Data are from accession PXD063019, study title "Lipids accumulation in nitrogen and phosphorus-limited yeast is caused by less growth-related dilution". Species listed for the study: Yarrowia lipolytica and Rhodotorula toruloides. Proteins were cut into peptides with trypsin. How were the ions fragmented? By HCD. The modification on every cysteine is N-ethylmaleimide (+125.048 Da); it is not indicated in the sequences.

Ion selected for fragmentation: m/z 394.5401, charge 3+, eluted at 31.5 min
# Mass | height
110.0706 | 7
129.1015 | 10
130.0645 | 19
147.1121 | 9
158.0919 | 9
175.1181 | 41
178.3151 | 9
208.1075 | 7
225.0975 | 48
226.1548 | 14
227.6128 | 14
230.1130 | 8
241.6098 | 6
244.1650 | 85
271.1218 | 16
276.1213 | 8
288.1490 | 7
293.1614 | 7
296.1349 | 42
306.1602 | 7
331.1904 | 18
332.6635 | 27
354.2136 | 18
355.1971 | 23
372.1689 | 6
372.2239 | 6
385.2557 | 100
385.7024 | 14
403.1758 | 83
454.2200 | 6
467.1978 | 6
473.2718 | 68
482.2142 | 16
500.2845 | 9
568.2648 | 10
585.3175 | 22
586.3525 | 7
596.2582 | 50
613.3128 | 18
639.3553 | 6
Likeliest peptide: SHAWNITQPK (99%)
Elemental formula: C53H80N16O15; Precursor mass error: -0.4 ppm; Explained intensity: 50%; Backbone bonds with an ion: 8 of 9; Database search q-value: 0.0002; Precursor neutral mass: 1180.598 Da
Ions assigned: 244.1650 [y2]; 473.2718 [y4]; 596.2582 [b5]; 225.0975 [b2]; 296.1349 [b3]; 355.1971 [y3-17]; 354.2136 [y3-18]; 482.2142 [b4]; 226.1548 [y2-18]; 568.2648 [a5]; 129.1015 [y1-18]; 147.1121 [y1]; 230.1130 [TQ internal]; 586.3525 [y5]; 110.0706 [immonium H]; 372.2239 [y3]; 454.2200 [a4]; 241.6098 [b4^2]; 372.1689 [AWN internal]